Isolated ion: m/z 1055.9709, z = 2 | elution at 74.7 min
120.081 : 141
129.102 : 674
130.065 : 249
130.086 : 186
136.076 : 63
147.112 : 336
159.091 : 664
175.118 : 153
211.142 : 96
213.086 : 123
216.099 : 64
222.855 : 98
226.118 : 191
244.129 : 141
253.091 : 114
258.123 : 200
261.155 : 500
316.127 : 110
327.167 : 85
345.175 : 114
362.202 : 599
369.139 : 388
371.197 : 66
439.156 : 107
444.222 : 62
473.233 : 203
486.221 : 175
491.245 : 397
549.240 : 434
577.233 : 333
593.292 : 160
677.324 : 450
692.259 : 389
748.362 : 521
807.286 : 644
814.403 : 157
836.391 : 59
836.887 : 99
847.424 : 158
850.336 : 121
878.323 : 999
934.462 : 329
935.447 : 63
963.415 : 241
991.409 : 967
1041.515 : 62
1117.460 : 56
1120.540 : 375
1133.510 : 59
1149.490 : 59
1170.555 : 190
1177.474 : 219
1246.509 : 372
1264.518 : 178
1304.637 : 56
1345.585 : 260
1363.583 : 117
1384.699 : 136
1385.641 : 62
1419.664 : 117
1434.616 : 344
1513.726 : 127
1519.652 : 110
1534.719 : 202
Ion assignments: 129.102 -> y1-H2O, 130.086 -> y1-NH3, 147.112 -> y1, 159.091 -> imm W, 213.086 -> a2, 216.099 -> internal-TN, 244.129 -> y2-NH3, 253.091 -> internal-HD, 258.123 -> internal-AW, 261.155 -> y2, 316.127 -> internal-WE, 345.175 -> y3-NH3, 362.202 -> y3, 369.139 -> b3, 439.156 -> internal-AHDD, 444.222 -> internal-WSVA, 473.233 -> y4-H2O, 491.245 -> y4, 549.240 -> a5, 577.233 -> b5, 677.324 -> y5, 692.259 -> b6, 748.362 -> y6, 807.286 -> b7, 836.391 -> y14 2+, 836.887 -> y14 2+ isotope, 847.424 -> y7, 850.336 -> a8, 878.323 -> b8, 934.462 -> y8, 963.415 -> a9, 991.409 -> b9, 1120.540 -> y9, 1149.490 -> a10, 1177.474 -> b10, 1246.509 -> b11-H2O, 1264.518 -> b11, 1345.585 -> b12-H2O, 1363.583 -> b12, 1434.616 -> b13, 1534.719 -> y13
Proposed peptides:
- [Gln->pyro-Glu]-QEQAHDDAIWSVAWETNK | 99%
PTMs: cyclisation to pyroglutamate on the N-terminus
Chemical formula: C93H131N25O32
Explained intensity: 83%
Cleavages seen: 15 of 17
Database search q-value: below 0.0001
Source protein: Superkiller complex protein 8 (Skic8, Q9ERF3)
Protein's organism: Mus musculus
Residues the ladder does not order: Q1-Q3

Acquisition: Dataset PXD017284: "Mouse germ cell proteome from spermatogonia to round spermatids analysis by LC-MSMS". The sample was sourced from Mus musculus. Proteomic profiling of mouse male germ cells isolated at nine sub-stages of spermatogenesis, from spermatogonia through meiosis to round spermatids. Each sample's peptides were split into five high-pH fractions and each fraction was analysed three times. Recorded for this sample: material: male germ cells; fraction: fraction 1. Enzyme used for proteolysis: trypsin. Setup: Q Exactive HF, HCD.